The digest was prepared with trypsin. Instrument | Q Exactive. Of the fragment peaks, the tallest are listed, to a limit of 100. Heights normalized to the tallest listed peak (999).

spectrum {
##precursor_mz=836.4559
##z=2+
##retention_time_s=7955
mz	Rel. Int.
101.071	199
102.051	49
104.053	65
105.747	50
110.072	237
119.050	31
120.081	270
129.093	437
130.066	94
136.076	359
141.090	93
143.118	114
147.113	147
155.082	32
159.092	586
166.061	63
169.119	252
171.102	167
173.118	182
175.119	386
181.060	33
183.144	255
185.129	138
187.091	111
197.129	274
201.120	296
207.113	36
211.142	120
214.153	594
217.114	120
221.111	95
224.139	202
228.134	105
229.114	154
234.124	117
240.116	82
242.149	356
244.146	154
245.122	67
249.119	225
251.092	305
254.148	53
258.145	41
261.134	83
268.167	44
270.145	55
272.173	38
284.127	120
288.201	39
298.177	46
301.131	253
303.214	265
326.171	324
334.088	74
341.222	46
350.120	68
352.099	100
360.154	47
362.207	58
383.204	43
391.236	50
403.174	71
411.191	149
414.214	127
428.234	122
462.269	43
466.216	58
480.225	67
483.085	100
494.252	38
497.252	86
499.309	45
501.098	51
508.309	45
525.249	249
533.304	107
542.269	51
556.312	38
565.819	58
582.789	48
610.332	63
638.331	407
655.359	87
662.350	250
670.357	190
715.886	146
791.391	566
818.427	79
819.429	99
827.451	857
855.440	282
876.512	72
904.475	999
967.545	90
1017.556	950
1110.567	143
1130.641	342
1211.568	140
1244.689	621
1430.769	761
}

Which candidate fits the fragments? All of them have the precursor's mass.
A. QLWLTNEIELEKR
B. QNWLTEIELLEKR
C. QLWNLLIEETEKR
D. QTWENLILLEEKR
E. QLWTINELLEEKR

C, that is, QLWNLLIEETEKR. Matched ions (b and y): 7 for A, 5 for B, 16 for C, 2 for D and 7 for E.

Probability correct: 98%
Marked peaks:
- a1, 101.071
- W immonium, 159.092
- y1, 175.119
- a2, 214.153
- b2-H2O, 224.139
- int NL, 228.134
- b2, 242.149
- int EK, 258.145
- int WN, 301.131
- y2, 303.214
- int LWN, 414.214
- b3, 428.234
- b4-NH3, 525.249
- y4, 533.304
- b4, 542.269
- y9^2, 565.819
- b5-NH3, 638.331
- b5, 655.359
- y5, 662.350
- y11^2, 715.886
- y6, 791.391
- precursor-H2O^2, 827.451
- y7, 904.475
- y8, 1017.556
- y9, 1130.641
- y10, 1244.689
- y11, 1430.769